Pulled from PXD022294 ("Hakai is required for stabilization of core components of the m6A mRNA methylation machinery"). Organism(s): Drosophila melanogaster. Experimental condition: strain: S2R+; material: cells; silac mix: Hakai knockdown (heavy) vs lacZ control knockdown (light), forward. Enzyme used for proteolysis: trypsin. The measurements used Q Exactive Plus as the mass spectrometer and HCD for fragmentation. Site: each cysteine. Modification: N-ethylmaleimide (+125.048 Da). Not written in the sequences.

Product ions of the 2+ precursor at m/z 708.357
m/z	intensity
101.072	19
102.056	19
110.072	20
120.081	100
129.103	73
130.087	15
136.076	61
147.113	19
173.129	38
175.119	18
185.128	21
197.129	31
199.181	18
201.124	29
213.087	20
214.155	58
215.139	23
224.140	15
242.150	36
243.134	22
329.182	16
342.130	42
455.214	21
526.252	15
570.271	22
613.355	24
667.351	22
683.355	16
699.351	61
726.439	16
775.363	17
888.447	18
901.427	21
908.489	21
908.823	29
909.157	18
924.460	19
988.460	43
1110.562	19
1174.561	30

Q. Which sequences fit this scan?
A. QLSVSSMITFM[+15.9949]R - 98%

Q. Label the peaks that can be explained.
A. {"a_1": 101.072, "Imm-F": 120.081, "y_1": 175.119, "a_2": 214.155, "b_2-H2O": 224.140, "b_2": 242.150, "b_3": 329.182, "y_4": 570.271, "y_5": 683.355, "parent-H2O^2+": 699.351, "y_7": 901.427, "y_8-CH4SO": 924.460, "y_8": 988.460, "y_10-CH4SO": 1110.562, "y_10": 1174.561}

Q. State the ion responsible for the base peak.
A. The ion observed at m/z 120.081 is Imm-F. It represents the immonium ion of phenylalanine.

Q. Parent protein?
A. SD08104p (CG9302, Q960C0), residues 117 to 128 (other genes whose proteins hold it: 1).

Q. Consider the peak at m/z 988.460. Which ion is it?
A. Assignment for m/z 988.460: y_8, i.e. the last 8 residues (SSMITFMR), charge 1+.

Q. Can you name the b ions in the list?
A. b2 and b3.